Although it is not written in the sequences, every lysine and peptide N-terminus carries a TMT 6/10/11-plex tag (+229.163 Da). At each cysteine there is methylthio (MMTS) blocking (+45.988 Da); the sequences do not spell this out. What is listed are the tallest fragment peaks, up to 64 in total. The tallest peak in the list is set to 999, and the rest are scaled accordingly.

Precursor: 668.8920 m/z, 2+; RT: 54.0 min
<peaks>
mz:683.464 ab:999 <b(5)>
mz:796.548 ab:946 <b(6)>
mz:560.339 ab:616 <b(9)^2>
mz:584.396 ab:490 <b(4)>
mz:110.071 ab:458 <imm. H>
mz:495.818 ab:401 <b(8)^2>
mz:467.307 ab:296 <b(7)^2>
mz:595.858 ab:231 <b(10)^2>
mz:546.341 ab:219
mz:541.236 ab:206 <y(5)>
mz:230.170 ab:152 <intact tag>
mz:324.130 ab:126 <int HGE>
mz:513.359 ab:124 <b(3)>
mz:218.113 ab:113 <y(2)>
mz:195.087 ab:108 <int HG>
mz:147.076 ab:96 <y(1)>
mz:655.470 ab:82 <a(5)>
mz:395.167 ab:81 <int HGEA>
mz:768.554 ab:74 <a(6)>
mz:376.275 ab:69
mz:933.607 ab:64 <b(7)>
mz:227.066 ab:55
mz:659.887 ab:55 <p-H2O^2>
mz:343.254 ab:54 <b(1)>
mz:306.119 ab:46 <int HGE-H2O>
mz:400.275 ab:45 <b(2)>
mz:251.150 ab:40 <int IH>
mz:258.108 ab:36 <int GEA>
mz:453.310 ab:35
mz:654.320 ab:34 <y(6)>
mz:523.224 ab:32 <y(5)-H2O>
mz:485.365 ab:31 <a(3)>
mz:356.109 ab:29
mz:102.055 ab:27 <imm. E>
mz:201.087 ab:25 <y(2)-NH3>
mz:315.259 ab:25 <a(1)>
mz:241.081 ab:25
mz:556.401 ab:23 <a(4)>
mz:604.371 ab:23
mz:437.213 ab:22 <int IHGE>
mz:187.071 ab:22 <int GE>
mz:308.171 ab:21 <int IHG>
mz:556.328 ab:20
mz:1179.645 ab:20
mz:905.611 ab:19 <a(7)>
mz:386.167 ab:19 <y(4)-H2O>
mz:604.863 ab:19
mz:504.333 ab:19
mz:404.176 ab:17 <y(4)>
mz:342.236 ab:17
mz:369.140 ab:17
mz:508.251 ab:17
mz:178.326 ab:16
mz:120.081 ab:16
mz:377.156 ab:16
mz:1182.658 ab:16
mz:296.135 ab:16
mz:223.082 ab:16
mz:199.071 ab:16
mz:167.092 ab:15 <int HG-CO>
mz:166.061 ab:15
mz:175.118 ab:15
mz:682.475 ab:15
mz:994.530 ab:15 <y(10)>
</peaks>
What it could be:
- LGIAVIHGEAQ, probability 0.60
- LGLAVIHGEAQ, probability 0.35

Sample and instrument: Sample: Mus musculus. Proteins were proteolysed with trypsin. Instrument used: Orbitrap Fusion Lumos.